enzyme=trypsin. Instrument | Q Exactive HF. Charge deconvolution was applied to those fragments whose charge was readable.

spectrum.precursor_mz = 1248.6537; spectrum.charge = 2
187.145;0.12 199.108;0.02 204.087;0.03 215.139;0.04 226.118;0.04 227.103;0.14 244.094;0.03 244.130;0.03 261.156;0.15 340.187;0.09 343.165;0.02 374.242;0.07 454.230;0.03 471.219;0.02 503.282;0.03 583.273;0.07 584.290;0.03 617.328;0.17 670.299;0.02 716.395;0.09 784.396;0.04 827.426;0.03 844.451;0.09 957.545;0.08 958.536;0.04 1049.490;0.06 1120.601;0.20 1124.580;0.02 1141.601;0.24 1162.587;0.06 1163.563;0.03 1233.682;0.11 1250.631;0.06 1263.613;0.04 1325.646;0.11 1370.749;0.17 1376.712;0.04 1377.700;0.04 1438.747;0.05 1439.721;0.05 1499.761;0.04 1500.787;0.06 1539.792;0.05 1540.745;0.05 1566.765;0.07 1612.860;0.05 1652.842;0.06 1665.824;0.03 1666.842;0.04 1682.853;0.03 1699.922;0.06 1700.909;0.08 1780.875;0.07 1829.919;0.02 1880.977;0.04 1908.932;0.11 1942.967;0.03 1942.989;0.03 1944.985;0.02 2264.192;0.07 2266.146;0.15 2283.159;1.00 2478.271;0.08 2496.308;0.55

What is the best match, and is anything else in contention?
1. TIPEINESLEHLYLQVNEINK (near certain)

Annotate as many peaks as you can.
{"261.156": "y2+", "374.242": "y3+", "503.282": "y4+", "617.328": "y5+", "716.395": "y6+", "844.451": "y7+", "957.545": "y8+", "1120.601": "y9+", "1233.682": "y10+", "1370.749": "y11+", "1499.761": "y12+", "1612.860": "y13+", "1699.922": "y14+", "1942.989": "y16+", "1141.601": "y19++", "215.139": "b2+", "1263.613": "b11+", "1376.712": "b12+", "1539.792": "b13+", "1652.842": "b14+", "244.130": "y2-NH3+", "827.426": "y7-NH3+", "1682.853": "y14-NH3+", "2264.192": "y19-H2O+", "187.145": "a2+", "2496.308": "parent+", "340.187": "internal IPE", "454.230": "internal PEIN", "471.219": "internal QVNE", "583.273": "internal PEINE"}

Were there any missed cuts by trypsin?
No missed cleavages.

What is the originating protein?
Lumican (lum, Q6IQQ7), residues 274 to 294.

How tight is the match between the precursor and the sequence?
We calculate m/z 1248.6527, so the error is +0.8 ppm.